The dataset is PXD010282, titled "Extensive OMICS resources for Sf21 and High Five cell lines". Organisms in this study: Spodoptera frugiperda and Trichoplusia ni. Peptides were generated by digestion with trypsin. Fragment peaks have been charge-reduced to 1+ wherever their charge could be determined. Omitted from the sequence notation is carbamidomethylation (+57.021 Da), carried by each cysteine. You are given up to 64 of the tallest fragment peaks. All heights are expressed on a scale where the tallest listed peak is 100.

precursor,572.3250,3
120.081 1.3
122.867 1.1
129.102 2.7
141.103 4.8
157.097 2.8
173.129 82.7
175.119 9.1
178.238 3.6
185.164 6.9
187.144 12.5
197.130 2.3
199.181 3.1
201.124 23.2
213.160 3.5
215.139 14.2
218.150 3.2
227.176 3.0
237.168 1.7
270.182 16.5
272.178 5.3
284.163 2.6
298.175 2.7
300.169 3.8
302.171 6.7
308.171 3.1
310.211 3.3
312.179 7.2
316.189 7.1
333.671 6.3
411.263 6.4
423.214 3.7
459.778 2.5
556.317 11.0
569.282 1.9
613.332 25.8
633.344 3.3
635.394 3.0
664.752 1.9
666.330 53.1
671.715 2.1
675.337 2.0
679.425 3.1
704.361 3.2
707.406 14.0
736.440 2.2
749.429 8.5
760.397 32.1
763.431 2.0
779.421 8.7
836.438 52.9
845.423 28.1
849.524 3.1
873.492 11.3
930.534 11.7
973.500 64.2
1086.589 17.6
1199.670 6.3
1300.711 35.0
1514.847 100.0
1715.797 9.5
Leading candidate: SLTLTILHGLPQEHR (high)
Formula: C76H127N23O22
Calculated monoisotopic mass: 1713.9526 Da
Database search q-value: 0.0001
Marked peaks:
m/z 175.119: y1+ +R
m/z 312.179: y2+ +H
m/z 569.282: y4+ +QE
m/z 666.330: y5+ +P
m/z 333.671: y5++
m/z 779.421: y6+ +L
m/z 836.438: y7+ +G
m/z 973.500: y8+ +H
m/z 1086.589: y9+ +L
m/z 1199.670: y10+ +I
m/z 1300.711: y11+ +T
m/z 707.406: y12++ +L
m/z 1514.847: y13+ +T
m/z 201.124: b2+ +SL
m/z 302.171: b3+ +T
m/z 423.214: y3-H2O+
m/z 284.163: b3-H2O+
m/z 459.778: b9-H2O++
m/z 173.129: a2+
m/z 187.144: LT-CO internal
m/z 197.130: LT-H2O internal
m/z 199.181: IL-CO internal
m/z 215.139: LT internal
m/z 227.176: IL internal
m/z 298.175: TLT-H2O internal
m/z 308.171: LHG internal
m/z 316.189: TLT internal